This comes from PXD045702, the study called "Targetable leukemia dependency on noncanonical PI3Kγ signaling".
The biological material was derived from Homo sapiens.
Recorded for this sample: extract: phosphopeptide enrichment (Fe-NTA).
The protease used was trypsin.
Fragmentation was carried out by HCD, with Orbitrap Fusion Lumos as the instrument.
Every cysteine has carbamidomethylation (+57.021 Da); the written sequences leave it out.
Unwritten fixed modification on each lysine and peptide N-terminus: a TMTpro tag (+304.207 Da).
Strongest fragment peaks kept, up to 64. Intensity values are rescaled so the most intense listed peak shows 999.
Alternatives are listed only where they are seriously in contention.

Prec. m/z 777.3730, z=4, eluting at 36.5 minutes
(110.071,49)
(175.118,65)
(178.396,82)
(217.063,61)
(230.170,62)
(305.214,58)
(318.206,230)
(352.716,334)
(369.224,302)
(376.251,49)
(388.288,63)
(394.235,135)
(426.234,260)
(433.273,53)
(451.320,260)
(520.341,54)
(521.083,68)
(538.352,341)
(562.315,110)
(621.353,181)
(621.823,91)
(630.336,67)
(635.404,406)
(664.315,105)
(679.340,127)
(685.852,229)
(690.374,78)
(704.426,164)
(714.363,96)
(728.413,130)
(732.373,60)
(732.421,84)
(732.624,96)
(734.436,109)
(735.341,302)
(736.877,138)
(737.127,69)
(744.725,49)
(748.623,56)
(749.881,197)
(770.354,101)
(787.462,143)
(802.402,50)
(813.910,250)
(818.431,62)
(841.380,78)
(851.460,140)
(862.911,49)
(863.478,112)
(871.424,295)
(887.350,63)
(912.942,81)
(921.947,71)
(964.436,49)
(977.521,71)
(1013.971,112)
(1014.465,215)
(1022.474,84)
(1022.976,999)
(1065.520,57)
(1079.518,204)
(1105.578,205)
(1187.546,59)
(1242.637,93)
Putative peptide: STQIENQHQGAQDTSDLM(+15.99)S(+79.97)PSK
Reliability: 99%
Modified residues: oxidation on M18 and phosphorylation on S19
Molecular formula: C112[13C]14H207N32[15N]4O50PS
Share of listed intensity explained: 67%
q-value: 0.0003
Protein: Integrator complex subunit 10 (INTS10, Q9NVR2)
Organism: Homo sapiens
Order not fixed by the main ion series: S1-Q3, S15-D16
Annotated peaks: 110.071: H immonium, 305.214: intact tag, 318.206: y3 2+, 352.716: y4-H3PO4 2+, 426.234: y5-H3PO4 2+, 451.320: y1, 520.341: y2-H2O, 538.352: y2, 621.353: b3, 621.823: b8 2+, 635.404: y3, 685.852: b9 2+, 704.426: y4-H3PO4, 714.363: b10 2+, 734.436: b4, 749.881: b11 2+, 802.402: y4, 813.910: b12 2+, 851.460: y5-H3PO4, 862.911: b13-NH3 2+, 863.478: b5, 871.424: b13 2+, 912.942: b14-H2O 2+, 921.947: b14 2+, 977.521: b6, 1013.971: b16-H2O 2+, 1014.465: b16-NH3 2+, 1022.976: b16 2+, 1079.518: b17 2+, 1105.578: b7, 1187.546: b19-H3PO4 2+, 1242.637: b8